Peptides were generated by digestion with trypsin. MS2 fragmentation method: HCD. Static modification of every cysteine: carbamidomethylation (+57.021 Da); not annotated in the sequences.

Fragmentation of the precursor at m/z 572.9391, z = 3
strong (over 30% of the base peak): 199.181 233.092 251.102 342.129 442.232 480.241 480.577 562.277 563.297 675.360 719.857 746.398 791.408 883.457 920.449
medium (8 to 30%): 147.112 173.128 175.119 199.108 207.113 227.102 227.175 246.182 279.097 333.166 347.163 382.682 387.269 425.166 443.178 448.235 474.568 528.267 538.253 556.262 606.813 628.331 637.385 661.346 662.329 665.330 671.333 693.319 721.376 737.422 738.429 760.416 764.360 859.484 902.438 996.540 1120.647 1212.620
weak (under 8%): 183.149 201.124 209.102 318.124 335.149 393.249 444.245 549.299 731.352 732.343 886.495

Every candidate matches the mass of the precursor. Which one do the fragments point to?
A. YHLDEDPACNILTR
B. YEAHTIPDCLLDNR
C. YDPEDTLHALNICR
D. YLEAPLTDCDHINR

C, i.e. YDPEDTLHALNICR. Count of matched b and y ions: 1 for A, 1 for B, 15 for C and 1 for D.

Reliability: 99%
Annotated peaks:
175.12,y1
199.11,PE-28 internal
209.10,HA internal
227.10,PE internal
251.10,a2
279.10,b2
318.12,y2-17
335.15,y2
342.13,DPE internal
442.23,y7^2
443.18,PEDT internal
448.24,y3
480.24,y12^3
480.58,y12^3+i
549.30,y9^2
556.26,PEDTL internal
562.28,y4
606.81,y10^2
662.33,y11-18^2
671.33,y11^2
675.36,y5
693.32,PEDTLH internal
719.86,y12^2
746.40,y6
883.46,y7
996.54,y8
1212.62,y10